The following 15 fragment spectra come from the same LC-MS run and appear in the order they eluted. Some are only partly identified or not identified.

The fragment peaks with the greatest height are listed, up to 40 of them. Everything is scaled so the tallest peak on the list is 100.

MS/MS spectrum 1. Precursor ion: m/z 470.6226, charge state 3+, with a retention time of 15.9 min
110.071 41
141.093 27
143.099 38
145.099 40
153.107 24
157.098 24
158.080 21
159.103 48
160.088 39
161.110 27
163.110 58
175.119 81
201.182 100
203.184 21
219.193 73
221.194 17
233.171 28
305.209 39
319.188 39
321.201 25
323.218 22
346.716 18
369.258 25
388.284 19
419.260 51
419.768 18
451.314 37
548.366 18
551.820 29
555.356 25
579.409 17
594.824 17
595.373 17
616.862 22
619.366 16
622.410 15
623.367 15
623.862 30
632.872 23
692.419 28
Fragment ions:
y1 +K[+304.2054]	451.31
y3 +GS	595.37
y4 +P	692.42
y4^2	346.72
Best candidate: VADK[+304.2054]PGSK[+304.2054]
ID confidence: weak

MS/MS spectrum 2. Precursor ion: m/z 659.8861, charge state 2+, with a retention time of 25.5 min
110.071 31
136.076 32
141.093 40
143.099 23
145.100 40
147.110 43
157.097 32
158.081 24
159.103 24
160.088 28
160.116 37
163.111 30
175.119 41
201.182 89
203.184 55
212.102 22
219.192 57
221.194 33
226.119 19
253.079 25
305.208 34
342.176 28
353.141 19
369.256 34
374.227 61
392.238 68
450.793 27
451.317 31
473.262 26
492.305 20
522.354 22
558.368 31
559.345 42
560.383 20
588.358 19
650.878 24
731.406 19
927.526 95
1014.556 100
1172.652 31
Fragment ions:
y1 +R	175.12
y7	731.41
y9 +PV	927.53
b1 +[+304.2054]-S	392.24
b3 +PV	588.36
y3-NH3	342.18
parent-H2O^2	650.88
Best candidate: [+304.2054]-SPVLASTPSR
ID confidence: weak

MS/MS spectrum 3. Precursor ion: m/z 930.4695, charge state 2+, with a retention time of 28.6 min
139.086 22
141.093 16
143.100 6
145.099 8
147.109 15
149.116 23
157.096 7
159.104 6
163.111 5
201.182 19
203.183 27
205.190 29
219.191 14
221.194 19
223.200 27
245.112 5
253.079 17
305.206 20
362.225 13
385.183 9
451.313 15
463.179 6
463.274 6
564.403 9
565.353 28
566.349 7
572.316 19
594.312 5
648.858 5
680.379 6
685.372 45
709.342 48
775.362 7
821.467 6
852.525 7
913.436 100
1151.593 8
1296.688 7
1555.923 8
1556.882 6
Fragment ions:
y1 +K[+304.2054]	451.31
y2 +N	565.35
y3 +N[+0.9840]	680.38
y7	1151.59
b1 +[+304.2054]-G	362.23
b2 +T	463.27
b3 +M	594.31
b4 +D	709.34
cleaved tag	305.21
Best candidate: [+304.2054]-GTMDPTLC[+57.0215]N[+0.9840]NK[+304.2054]
ID confidence: very strong

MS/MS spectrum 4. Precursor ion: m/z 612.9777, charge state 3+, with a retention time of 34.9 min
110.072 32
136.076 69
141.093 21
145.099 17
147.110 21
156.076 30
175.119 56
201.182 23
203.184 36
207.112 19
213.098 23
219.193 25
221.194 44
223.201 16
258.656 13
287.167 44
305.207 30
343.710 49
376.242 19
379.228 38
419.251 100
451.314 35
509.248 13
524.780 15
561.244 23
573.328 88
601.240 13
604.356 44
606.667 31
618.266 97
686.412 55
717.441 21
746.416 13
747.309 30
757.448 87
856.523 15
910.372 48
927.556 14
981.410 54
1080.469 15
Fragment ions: no ion series assigned
Best candidate: no confident match

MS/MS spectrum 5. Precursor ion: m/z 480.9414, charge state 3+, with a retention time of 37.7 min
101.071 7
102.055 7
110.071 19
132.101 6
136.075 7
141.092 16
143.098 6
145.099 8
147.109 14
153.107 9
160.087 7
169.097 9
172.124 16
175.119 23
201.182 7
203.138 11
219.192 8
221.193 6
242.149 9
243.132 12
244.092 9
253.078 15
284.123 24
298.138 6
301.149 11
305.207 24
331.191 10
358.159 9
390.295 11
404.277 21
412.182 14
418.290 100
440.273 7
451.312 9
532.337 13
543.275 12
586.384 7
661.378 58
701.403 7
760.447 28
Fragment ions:
y1 +R	175.12
imm. E	102.06
Best candidate: [+304.2054]-RLLETFSDR
ID confidence: weak

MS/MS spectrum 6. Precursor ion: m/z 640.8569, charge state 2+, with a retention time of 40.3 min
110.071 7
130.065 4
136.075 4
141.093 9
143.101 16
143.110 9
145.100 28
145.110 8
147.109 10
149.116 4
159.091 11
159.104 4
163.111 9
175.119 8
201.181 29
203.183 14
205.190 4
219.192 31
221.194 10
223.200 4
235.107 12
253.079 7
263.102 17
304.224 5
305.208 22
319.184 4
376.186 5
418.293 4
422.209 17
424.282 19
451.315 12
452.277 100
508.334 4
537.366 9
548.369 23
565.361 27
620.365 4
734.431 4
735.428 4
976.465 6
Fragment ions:
y1 +K[+304.2054]	451.32
y2 +P	548.37
b2 +DF	263.10
b3 +I	376.19
a2	235.11
Best candidate: DFILEDPK[+304.2054]
ID confidence: weak

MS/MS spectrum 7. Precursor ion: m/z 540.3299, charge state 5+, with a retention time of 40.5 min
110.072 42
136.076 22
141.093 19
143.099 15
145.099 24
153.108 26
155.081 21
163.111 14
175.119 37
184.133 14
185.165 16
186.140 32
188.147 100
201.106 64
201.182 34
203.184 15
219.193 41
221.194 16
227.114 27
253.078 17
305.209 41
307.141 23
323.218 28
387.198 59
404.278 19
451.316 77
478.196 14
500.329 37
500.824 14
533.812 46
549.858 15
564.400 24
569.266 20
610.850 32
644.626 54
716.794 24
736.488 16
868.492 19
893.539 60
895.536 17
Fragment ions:
y1 +K[+304.2054]	451.32
y2 +I	564.40
y4 +TA	736.49
b10^2	868.49
b5-NH3^2	610.85
Best candidate: K[+304.2054]K[+304.2054]DQEALDAQLITAIK[+304.2054]
ID confidence: weak
Could also be: [+304.2054]-KK[+304.2054]DQEALDAQLITAIK[+304.2054] (very weak)

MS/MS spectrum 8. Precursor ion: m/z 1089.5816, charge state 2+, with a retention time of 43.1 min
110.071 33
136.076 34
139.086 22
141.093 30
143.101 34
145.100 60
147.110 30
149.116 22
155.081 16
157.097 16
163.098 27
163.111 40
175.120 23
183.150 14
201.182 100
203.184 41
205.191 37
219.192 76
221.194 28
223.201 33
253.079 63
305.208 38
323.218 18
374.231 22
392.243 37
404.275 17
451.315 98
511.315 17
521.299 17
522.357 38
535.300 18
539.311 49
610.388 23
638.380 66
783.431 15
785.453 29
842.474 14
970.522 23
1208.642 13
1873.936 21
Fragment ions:
y1 +K[+304.2054]	451.32
y2 +A	522.36
y9	1208.64
b1 +[+304.2054]-S	392.24
b2 +F	539.31
b3 +V	638.38
b4 +F	785.45
b5 +G	842.47
b6 +Q	970.52
b2-H2O	521.30
a2	511.32
a3	610.39
Best candidate: [+304.2054]-SFVFGQSGAGNNWAK[+304.2054]
ID confidence: very strong

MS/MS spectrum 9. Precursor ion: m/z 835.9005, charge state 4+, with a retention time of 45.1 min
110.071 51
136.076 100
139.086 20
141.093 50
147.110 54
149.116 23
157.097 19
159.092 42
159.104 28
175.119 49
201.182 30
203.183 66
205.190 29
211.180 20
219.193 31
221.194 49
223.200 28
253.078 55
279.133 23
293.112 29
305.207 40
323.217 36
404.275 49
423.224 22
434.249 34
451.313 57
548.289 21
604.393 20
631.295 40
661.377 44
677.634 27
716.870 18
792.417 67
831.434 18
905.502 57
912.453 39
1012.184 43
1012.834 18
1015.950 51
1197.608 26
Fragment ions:
y1 +R	175.12
y5	631.30
y17^2	1015.95
y17^3	677.63
b3 +[+304.2054]-GGE	548.29
b4 +L	661.38
b5 +M	792.42
b6 +L	905.50
b8 +YE	1197.61
PPVE internal	423.22
imm. H	110.07
imm. Y	136.08
Best candidate: [+304.2054]-GGELMLYELPPVEVHSC[+57.0215]DQNHPC[+57.0215]QAR
ID confidence: strong

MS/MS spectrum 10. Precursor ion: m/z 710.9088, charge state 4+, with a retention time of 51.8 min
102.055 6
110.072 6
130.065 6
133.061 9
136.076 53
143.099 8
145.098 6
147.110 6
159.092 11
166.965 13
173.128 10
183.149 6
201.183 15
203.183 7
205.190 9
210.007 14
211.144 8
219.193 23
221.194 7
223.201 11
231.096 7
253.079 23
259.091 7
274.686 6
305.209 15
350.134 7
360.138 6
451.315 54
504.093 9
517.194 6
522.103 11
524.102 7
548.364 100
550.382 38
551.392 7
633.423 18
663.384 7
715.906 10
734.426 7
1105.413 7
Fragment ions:
y1 +K[+304.2054]	451.32
y2 +V	550.38
b3 +TVK[+304.2054]	633.42
b10^2	715.91
a2	173.13
TEE internal	360.14
imm. E	102.06
Best candidate: TVK[+304.2054]PLVTEEEFQLTEEIVK[+304.2054]
ID confidence: weak

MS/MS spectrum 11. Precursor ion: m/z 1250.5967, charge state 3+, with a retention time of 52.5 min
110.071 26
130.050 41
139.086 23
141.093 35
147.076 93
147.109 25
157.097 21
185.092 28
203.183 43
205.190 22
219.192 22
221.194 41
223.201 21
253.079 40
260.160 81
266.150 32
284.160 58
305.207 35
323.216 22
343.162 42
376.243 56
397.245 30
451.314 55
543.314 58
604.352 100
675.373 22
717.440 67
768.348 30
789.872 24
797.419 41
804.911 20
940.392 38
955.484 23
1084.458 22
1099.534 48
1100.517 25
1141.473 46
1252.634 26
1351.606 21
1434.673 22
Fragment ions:
y1 +K[+304.2054]	451.31
y4 +GC[+57.0215]E	797.42
y6 +SA	955.48
y8 +GS	1099.53
y11 +TSF	1434.67
b4	768.35
b6 +GD	940.39
b8 +SG	1084.46
b9 +G	1141.47
b11 +PL	1351.61
Best candidate: [+304.2054]-STC[+57.0215]N[+0.9840]GDSGGPLNLNGMTYGITSFGSSAGC[+57.0215]EK[+304.2054] picked at isotope +1
ID confidence: strong

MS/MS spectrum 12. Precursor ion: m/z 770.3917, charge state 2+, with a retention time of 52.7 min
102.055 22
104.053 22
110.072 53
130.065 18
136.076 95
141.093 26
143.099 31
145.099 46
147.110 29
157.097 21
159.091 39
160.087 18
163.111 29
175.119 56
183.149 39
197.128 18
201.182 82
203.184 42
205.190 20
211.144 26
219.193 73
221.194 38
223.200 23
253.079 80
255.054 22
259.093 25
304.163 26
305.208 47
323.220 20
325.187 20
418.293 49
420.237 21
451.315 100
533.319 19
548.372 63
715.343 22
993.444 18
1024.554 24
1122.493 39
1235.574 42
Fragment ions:
y1 +R	175.12
y2 +E	304.16
y8	993.44
y9 +E	1122.49
b1 +[+304.2054]-I	418.29
imm. E	102.06
imm. M	104.05
Best candidate: [+304.2054]-IEAIMNMEER
ID confidence: moderate

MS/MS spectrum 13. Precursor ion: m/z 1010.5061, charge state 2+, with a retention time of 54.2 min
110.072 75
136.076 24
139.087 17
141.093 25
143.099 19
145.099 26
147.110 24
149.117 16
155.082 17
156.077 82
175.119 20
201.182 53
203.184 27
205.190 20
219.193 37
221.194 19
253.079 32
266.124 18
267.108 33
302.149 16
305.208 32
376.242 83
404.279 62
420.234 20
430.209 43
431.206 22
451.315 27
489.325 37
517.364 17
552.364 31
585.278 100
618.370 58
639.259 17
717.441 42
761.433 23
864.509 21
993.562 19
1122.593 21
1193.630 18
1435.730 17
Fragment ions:
y1 +H	156.08
y3 +FQ	431.21
y5 +PG	585.28
b1 +[+304.2054]-A	376.24
b2 +I	489.33
b3 +E	618.37
b4 +V	717.44
b5 +F	864.51
b6 +E	993.56
b7 +E	1122.59
b8 +A	1193.63
b11 +AGN	1435.73
y2-H2O	266.12
y2-NH3	267.11
PG internal	155.08
PGF internal	302.15
PGFQ internal	430.21
imm. H	110.07
Best candidate: [+304.2054]-AIEVFEEAAGNPGFQH
ID confidence: very strong

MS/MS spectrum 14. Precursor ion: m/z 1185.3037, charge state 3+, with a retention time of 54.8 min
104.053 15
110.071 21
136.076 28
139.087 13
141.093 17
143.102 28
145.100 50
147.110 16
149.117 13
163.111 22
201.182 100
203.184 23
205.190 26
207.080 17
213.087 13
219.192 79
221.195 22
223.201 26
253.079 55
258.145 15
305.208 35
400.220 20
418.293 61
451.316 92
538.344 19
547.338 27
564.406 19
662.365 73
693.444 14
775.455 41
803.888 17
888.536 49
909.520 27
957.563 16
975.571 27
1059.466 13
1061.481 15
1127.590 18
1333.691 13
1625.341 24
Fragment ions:
y1 +K[+304.2054]	451.32
y2 +I	564.41
y3 +E	693.44
y5 +SE	909.52
y14^2	1127.59
y18^2	1333.69
b1 +[+304.2054]-L	418.29
b2 +E	547.34
b3 +D	662.37
b4 +L	775.46
b5 +I	888.54
b6 +S	975.57
b6-H2O	957.56
imm. Y	136.08
Best candidate: [+304.2054]-LEDLISPLDFEK[+304.2054]ESAAYDSEEIK[+304.2054]
ID confidence: very strong

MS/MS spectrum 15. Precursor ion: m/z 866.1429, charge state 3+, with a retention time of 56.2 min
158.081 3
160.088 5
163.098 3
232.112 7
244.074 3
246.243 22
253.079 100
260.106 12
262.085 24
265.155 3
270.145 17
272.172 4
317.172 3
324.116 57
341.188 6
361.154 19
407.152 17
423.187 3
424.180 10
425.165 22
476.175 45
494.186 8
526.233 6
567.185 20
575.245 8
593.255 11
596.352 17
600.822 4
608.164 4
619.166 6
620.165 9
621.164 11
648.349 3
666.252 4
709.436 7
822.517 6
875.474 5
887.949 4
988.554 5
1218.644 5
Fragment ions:
y2 +PR	272.17
y5 +PLN	596.35
y6 +I	709.44
y7 +I	822.52
b3 +[+304.2054]-LDN[+0.9840]	648.35
b5 +NL	875.47
b6 +L	988.55
b8 +TE	1218.64
Best candidate: [+304.2054]-LDN[+0.9840]NLLTELEENAIIPLNPR
ID confidence: moderate

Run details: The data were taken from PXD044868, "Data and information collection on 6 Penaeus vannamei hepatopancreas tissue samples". Source species: Penaeus vannamei. Protease for the digest: trypsin. Tandem mass spectra were obtained on Q Exactive HF.